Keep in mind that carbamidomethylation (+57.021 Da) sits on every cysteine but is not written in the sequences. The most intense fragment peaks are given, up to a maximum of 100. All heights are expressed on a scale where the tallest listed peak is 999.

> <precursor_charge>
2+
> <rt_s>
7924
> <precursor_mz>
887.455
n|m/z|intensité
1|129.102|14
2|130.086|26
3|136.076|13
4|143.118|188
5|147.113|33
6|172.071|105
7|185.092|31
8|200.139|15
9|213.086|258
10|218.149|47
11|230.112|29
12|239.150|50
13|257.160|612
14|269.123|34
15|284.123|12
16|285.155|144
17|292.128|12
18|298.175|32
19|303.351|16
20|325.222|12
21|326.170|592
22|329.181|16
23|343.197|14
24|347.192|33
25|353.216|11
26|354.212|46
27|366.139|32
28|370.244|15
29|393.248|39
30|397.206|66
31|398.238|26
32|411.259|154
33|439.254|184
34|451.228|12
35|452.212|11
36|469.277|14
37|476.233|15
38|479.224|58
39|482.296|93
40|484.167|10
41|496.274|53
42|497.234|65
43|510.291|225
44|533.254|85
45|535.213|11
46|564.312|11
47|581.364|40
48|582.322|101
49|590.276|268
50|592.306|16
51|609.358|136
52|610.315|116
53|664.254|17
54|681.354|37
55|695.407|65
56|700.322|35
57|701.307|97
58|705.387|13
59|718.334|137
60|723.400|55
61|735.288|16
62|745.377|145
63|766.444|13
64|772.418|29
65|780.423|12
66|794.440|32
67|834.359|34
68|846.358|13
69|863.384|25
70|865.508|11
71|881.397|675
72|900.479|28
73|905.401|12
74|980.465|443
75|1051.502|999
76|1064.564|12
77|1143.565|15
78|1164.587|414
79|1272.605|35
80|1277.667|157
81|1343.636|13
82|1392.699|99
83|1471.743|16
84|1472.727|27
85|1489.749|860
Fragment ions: 147.113: y1 +K, 218.149: y2 +A, 347.192: y3 +E, 476.233: y4 +E, 533.254: y5 +G, 590.276: y6 +G, 718.334: y7 +Q, 881.397: y8 +Y, 980.465: y9 +V, 1051.502: y10 +A, 1164.587: y11 +I, 1277.667: y12 +L, 1392.699: y13 +D, 1489.749: y14 +P, 745.377: y14(2+), 172.071: b3 +GGG, 285.155: b4 +I, 497.234: b6 +PD, 610.315: b7 +L, 723.400: b8 +I, 794.440: b9 +A, 129.102: y1-H2O, 130.086: y1-NH3, 200.139: y2-H2O, 329.181: y3-H2O, 700.322: y7-H2O, 701.307: y7-NH3, 863.384: y8-H2O, 1471.743: y14-H2O, 1472.727: y14-NH3, 479.224: b6-H2O, 592.306: b7-H2O, 705.387: b8-H2O, 257.160: a4, 582.322: a7, 695.407: a8, 766.444: a9, 185.092: internal PD-CO, 213.086: internal PD, 292.128: internal YQ, 326.170: internal IPD, 439.254: internal IPDL, 510.291: internal PDLIA, 609.358: internal PDLIAV, 136.076: imm. Y
Match: GGGIPDLIAVYQGGEEAK, 0.99
Modified residues: none; Calculated monoisotopic mass: 1772.8945 Da; Matched intensity: 85%; Bond coverage: 15 of 17; Protein match: Ketol-acid reductoisomerase (NADP(+)) (ilvC, B9LA88); Location: 145-162; Observed mass: 1772.895 Da; Residues whose order the peaks leave open: none

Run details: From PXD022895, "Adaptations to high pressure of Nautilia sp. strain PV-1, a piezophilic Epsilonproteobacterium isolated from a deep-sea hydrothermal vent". Organism(s): Nautilia sp. PV-1. Recorded for this sample: strain: PV-1; material: cells; genome: NZ_CP026530. Digested with trypsin. What were the spectra measured on? Q Exactive HF.